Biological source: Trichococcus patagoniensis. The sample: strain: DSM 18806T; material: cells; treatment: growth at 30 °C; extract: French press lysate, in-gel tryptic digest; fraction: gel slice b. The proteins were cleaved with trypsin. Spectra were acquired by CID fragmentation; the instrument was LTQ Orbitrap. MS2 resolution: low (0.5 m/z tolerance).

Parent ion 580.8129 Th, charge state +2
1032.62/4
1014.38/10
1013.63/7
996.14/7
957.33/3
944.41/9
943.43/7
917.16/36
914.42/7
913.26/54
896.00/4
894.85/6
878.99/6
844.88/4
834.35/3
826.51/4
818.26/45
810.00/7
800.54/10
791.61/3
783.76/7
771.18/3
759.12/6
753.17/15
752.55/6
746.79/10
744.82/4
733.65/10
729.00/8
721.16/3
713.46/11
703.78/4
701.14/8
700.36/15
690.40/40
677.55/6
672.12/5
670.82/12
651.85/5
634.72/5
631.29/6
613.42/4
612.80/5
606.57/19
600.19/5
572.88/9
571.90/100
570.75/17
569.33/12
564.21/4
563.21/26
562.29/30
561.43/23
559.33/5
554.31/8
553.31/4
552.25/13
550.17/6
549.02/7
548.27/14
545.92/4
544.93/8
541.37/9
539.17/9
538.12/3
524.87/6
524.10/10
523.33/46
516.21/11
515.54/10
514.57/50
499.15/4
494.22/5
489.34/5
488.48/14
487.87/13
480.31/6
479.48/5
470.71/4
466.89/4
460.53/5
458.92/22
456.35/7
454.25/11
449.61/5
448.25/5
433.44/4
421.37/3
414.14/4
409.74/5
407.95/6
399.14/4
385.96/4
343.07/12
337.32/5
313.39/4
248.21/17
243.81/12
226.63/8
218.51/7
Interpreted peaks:
243.81 → b2
248.21 → y2
343.07 → b3
448.25 → y4
454.25 → b4-NH3
523.33 → y9^2
561.43 → y5
571.90 → precursor-H2O^2
600.19 → b5
690.40 → y6
713.46 → b6
818.26 → y7
913.26 → b8
914.42 → b8 isotope
917.16 → y8
1014.38 → b9
Top candidate: DQVKEIAETK (prob. 0.99)
Chemical formula: C49H85N13O19
Monoisotopic mass: 1159.6085 Da
Error: +2.4 ppm
Intensity explained: 39%
Backbone bonds with an ion: 8 of 9
Protein: Large ribosomal subunit protein uL11 (rplK, A0A2T5IJA7)
Protein positions: 103-112
Taxon: Trichococcus patagoniensis